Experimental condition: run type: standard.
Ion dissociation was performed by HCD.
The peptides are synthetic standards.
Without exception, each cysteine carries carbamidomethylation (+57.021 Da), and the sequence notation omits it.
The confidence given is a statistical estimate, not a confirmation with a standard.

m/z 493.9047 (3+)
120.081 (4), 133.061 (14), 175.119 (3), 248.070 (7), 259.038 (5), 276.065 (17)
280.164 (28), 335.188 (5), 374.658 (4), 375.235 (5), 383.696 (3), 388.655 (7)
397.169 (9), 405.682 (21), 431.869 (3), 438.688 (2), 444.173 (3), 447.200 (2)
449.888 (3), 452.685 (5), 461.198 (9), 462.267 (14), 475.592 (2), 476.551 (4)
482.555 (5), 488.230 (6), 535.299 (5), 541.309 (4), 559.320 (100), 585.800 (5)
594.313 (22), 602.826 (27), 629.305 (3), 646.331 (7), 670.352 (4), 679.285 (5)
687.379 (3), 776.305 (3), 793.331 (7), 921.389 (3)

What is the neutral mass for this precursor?
1478.692 Da, where the mass equals 3 times (m/z − 1.00728).

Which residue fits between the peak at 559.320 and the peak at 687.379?
The match is glutamine (Q): gap 128.059, residue mass 128.059.

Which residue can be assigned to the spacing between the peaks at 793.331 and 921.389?
Here the gap is 128.058, a match for glutamine (Q) with its residue mass of 128.059.

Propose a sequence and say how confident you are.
{"DCGKAFNQPSSLR": "99%"}

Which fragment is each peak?
559.320 y5; 280.164 y5^2; 602.826 y11^2; 594.313 y11-NH3^2; 276.065 b2; 462.267 y4; 461.198 b8^2; 397.169 b7^2; 388.655 b7-NH3^2; 793.331 b7; 248.070 a2; 488.230 precursor-NH3^3; 679.285 b6; 335.188 y6-H2O^2; 375.235 y3; 452.685 b8-NH3^2; 670.352 y6-NH3; 541.309 y5-H2O; 120.081 F immonium; 687.379 y6; 921.389 b8; 175.119 y1; 776.305 b7-NH3

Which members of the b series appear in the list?
b2, b6, b7 and b8.